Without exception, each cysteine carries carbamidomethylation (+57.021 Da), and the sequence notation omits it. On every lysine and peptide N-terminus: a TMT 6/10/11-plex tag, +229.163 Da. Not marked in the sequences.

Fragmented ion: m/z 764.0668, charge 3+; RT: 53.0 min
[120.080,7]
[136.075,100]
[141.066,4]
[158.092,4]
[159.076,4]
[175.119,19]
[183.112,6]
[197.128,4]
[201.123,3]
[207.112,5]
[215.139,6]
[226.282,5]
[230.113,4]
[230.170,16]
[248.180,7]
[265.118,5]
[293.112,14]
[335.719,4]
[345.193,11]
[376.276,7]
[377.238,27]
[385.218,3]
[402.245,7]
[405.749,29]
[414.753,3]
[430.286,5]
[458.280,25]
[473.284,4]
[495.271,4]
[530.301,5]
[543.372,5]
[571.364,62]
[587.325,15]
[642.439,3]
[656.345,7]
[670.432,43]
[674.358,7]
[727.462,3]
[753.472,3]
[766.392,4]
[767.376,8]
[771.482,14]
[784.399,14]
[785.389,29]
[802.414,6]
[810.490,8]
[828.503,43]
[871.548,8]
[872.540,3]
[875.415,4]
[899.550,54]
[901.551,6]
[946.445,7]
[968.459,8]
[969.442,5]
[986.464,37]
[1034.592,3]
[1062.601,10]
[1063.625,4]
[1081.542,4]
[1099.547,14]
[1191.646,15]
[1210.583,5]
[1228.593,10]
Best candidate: DLLVTGAYEIS(-h2o)DQSGGAGGLR
How sure: 45%
Not ruled out: DLLVTGAYEISD(-h2o)QSGGAGGLR (confidence 20%); DLLVTGAYEISDQS(-h2o)GGAGGLR (confidence 20%)
Protein's organism: Homo sapiens; Observed mass: 2289.179 Da
Peak identities for the first candidate: 136.075 Imm-Y, 141.066 int(TG-H2O), 158.092 y1-NH3, 159.076 int(TG), 175.119 y1, 183.112 int(IS(-h2o)), 201.123 int(VT), 230.113 int(TGA), 230.170 intact tag, 265.118 int(YE-CO), 293.112 int(YE), 345.193 b1, 385.218 y4-NH3, 402.245 y4, 430.286 a2, 458.280 b2, 473.284 y5, 530.301 y6, 543.372 a3, 571.364 b3, 587.325 y7, 642.439 a4, 656.345 y8-H2O, 670.432 b4, 674.358 y8, 753.472 b5-H2O, 771.482 b5, 784.399 y9-H2O, 785.389 y9-NH3, 802.414 y9, 810.490 b6-H2O, 828.503 b6, 968.459 y11-H2O, 969.442 y11-NH3, 986.464 y11, 1062.601 b8, 1081.542 y12-H2O, 1099.547 y12, 1191.646 b9, 1210.583 y13-H2O, 1228.593 y13

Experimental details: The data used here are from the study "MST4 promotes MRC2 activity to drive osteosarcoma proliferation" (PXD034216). Origin (species): Homo sapiens. The sample: strain: SaOS-2; material: osteosarcoma cells; tmt mix: MST4 overexpression and empty vector control, three replicates each. Cleaved with trypsin. Note that the data were acquired on Orbitrap Fusion with HCD fragmentation.